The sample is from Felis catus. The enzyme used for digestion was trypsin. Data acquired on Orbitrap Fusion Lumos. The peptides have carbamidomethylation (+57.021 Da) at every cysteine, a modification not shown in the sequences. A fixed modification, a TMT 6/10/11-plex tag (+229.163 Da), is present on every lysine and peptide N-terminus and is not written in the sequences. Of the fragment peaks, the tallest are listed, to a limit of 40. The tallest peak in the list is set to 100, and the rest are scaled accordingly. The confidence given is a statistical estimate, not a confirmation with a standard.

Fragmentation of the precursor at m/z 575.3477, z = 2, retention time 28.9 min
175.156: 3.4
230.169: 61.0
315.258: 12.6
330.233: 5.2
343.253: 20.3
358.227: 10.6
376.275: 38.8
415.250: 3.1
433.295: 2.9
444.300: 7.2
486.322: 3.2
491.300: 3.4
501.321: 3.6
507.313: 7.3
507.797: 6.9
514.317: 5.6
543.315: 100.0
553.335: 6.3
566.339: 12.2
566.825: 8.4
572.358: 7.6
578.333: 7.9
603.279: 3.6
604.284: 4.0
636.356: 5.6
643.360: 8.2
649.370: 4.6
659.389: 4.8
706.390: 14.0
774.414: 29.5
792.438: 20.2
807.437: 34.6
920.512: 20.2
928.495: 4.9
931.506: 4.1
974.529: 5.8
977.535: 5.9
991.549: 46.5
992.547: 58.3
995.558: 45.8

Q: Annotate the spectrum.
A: {"y1 +K": 376.275, "y2 +D": 491.300, "y3 +S": 578.333, "y4 +A": 649.370, "y5 +G": 706.390, "y6 +T": 807.437, "b1 +L": 343.253, "b2 +T": 444.300, "b3 +G": 501.321, "b4 +A": 572.358, "b5 +S": 659.389, "b6 +D": 774.414, "a1": 315.258, "prec-H2O^2": 566.339, "cleaved tag": 230.169}

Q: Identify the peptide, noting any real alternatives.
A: LTGASDK
How sure: very high
Lower-ranked matches: nothing close

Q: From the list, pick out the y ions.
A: y1, y2, y3, y4, y5 and y6.